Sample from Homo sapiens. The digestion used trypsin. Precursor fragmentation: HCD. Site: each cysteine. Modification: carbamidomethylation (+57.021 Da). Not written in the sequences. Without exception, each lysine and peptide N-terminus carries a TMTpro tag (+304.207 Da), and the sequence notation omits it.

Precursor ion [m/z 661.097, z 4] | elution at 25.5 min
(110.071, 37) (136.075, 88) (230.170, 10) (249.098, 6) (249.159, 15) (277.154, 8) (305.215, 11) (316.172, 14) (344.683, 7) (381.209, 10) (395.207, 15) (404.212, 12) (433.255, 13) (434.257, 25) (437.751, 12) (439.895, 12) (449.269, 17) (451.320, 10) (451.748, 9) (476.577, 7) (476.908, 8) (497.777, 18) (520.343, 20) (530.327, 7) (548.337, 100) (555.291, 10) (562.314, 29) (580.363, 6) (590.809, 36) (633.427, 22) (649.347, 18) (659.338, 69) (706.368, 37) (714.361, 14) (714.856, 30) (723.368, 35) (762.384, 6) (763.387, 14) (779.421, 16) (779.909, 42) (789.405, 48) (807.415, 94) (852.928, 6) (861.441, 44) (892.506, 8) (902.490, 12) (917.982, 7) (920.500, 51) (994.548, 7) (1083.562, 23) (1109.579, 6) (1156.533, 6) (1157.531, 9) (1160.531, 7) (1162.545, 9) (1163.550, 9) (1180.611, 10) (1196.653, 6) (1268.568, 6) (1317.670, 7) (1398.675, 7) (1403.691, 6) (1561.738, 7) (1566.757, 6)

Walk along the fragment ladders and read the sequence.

Precursor m/z 661.097 at 4+ works out to 2640.359 Da neutral mass.

Stepping through the y ions from the C-terminus, beginning from water plus a proton (19.018):
y1 451.320: +432.302 = K(+304.21)
y2 580.363: +129.043 = E
y(n) 994.548: +414.185 = unidentified residues
y(n) 1109.579: +115.031 = D
y(n) 1180.611: +71.032 = A
y(n) 1317.670: +137.059 = H
Step from the final y ion to the whole peptide (MH+): 1323.70 = unidentified residues

b ladder as read from the N-terminus, with a proton (1.007) as the base:
b1 434.257: +433.250 = E with the terminal +304.21
b2 562.314: +128.057 = Q
b3 649.347: +87.033 = S
b4 706.368: +57.021 = G
b5 807.415: +101.047 = T
b6 920.500: +113.085 = L/I
b7 1083.562: +163.062 = Y
b8 1196.653: +113.091 = L/I

b 1196.653 plus y 1317.670 differs from the neutral mass plus two protons by 128.05 = Q

These singly charged ions give only part of the sequence: EQSGTLYLQHAD<414.185>EK. L stands for leucine or isoleucine, which have the same mass.

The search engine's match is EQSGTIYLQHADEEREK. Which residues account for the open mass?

EER accounts for the 414.185 gap (calc. 414.186).
Whole peptide: calculated 2640.364 Da, measured 2640.359.

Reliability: high, 99%
Assignments: [(110.071, "immonium H"), (136.075, "immonium Y"), (249.159, "int(IY-CO)"), (277.154, "int(IY)"), (305.215, "tag ion"), (433.255, "y4^2"), (434.257, "b1"), (439.895, "y8^3"), (451.320, "y1"), (497.777, "y5^2"), (555.291, "y6^2"), (562.314, "b2"), (580.363, "y2"), (590.809, "y7^2"), (649.347, "b3"), (659.338, "y8^2"), (706.368, "b4"), (714.361, "y9-H2O^2"), (714.856, "y9-NH3^2"), (723.368, "y9^2"), (779.421, "a5"), (779.909, "y10^2"), (789.405, "b5-H2O"), (807.415, "b5"), (852.928, "y11-NH3^2"), (861.441, "y11^2"), (892.506, "a6"), (902.490, "b6-H2O"), (917.982, "y12^2"), (920.500, "b6"), (994.548, "y5"), (1083.562, "b7"), (1109.579, "y6"), (1180.611, "y7"), (1196.653, "b8"), (1317.670, "y8")]